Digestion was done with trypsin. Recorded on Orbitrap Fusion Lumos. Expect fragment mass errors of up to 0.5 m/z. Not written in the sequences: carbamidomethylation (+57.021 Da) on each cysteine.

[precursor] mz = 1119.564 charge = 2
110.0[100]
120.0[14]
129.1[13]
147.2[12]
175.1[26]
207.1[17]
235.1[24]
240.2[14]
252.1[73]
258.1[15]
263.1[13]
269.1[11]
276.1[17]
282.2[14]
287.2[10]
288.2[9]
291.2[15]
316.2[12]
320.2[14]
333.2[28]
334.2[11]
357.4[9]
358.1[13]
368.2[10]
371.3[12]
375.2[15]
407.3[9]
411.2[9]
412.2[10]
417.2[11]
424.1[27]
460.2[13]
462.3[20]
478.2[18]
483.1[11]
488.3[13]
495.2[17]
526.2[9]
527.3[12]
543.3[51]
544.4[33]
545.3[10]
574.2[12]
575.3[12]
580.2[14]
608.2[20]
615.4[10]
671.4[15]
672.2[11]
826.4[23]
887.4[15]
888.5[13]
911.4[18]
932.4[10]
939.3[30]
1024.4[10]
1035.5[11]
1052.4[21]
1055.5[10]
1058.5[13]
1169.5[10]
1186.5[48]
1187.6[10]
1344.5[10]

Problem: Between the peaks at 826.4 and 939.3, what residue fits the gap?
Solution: The spacing comes out at 112.9. That corresponds to leucine or isoleucine (L/I), residue mass 113.1.

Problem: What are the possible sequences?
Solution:
1) HNGDALW(+31.99)LIPNRDELSVEK, probability 90%

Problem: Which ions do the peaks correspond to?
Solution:
| m/z | ion |
|---|---|
| 129.1 | y1-H2O |
| 235.1 | b2-NH3 |
| 252.1 | b2 |
| 258.1 | y2-H2O |
| 276.1 | y2 |
| 358.1 | y3-NH3 |
| 375.2 | y3 |
| 424.1 | b4 |
| 462.3 | y4 |
| 478.2 | b5-NH3 |
| 495.2 | b5 |
| 575.3 | y5 |
| 580.2 | a6 |
| 608.2 | b6 |
| 826.4 | b7 |
| 911.4 | a8 |
| 939.3 | b8 |
| 1024.4 | a9 |
| 1035.5 | b9-NH3 |
| 1052.4 | b9 |
| 1169.5 | y10-NH3 |
| 1186.5 | y10 |
| 1187.6 | y10 M+1 |

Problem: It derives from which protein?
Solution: Uncharacterized protein (SPN3US_0181, G5DES4), residues 107 to 125.